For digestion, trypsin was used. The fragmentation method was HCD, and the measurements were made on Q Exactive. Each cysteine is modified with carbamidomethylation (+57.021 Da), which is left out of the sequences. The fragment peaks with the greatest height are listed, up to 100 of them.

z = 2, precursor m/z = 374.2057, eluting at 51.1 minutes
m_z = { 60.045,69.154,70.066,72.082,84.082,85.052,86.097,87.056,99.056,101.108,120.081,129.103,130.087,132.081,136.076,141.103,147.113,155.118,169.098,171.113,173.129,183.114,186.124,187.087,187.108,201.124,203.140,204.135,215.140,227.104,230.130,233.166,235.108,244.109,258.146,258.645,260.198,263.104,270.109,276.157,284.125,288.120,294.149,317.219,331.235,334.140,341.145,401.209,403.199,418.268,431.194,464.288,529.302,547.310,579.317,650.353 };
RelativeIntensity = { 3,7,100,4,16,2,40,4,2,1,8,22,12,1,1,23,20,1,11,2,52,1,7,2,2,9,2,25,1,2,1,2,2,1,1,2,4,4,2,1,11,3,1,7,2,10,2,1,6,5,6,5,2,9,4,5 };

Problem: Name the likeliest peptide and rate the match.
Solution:
1) PADFIGK - 0.90

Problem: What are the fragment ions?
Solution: 70.07 P immonium; 84.08 K-NH3 immonium; 86.10 L/I immonium; 101.11 K immonium; 120.08 F immonium; 129.10 y1-H2O; 130.09 y1-NH3; 141.10 a2; 147.11 y1; 169.10 b2; 171.11 internal-IG; 186.12 y2-H2O; 187.11 y2-NH3; 204.14 y2; 235.11 internal-DF-CO; 263.10 internal-DF; 284.13 b3; 317.22 y3; 334.14 internal-ADF; 403.20 a4; 431.19 b4; 464.29 y4; 579.32 y5; 650.35 y6

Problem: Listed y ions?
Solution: y1, y2, y3, y4, y5 and y6.

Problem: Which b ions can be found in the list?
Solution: b2, b3 and b4.

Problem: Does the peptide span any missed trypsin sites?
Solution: Missed cleavages: none.